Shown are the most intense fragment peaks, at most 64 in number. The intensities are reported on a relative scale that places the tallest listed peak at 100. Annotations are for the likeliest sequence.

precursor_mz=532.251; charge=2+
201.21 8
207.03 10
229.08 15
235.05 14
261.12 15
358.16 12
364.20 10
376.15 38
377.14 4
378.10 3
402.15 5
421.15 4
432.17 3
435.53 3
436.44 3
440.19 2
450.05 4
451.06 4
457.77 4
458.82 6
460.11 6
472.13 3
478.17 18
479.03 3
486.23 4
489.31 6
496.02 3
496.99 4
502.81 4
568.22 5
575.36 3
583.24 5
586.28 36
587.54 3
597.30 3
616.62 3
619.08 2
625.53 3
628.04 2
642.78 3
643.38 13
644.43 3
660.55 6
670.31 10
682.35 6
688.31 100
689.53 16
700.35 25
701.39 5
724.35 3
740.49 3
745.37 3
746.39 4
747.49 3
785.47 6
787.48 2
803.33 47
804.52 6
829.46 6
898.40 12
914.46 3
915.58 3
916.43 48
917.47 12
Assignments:
261.12 → y(2)
376.15 → y(3)
489.31 → y(4)
586.28 → y(5)
643.38 → y(6)
700.35 → y(7)
829.46 → y(8)
235.05 → b(2)
364.20 → b(3)
421.15 → b(4)
478.17 → b(5)
575.36 → b(6)
688.31 → b(7)
803.33 → b(8)
916.43 → b(9)
358.16 → y(3)-H2O
568.22 → y(5)-H2O
682.35 → y(7)-H2O
460.11 → b(5)-H2O
670.31 → b(7)-H2O
898.40 → b(9)-H2O
207.03 → a(2)
377.14 → y(3) iso1
479.03 → b(5) iso1
644.43 → y(6) iso1
701.39 → y(7) iso1
804.52 → b(8) iso1
917.47 → b(9) iso1
Candidate: AYEGGPIDLE
Conf.: almost certain
Mods: none | Chemical formula: C47H70N10O18 | Explained intensity: 75% | Backbone bonds with an ion: 8 of 9 | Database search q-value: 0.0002 | Source protein: Aconitate hydratase, mitochondrial (SPAC24C9.06c, O13966) | Residues: 139-148 | Protein's organism: Schizosaccharomyces pombe | Precursor neutral mass: 1062.487 Da

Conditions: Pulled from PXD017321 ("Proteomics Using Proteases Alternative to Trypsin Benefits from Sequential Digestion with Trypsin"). The sample analysed here came from Schizosaccharomyces pombe OY26. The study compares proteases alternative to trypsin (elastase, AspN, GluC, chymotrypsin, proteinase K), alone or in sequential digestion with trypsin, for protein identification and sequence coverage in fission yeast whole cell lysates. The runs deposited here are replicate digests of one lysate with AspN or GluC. Digestion was done with Glu-C. Data were collected with CID fragmentation on LTQ Orbitrap Elite. Fragments were measured at unit resolution, so match them within 0.5 m/z.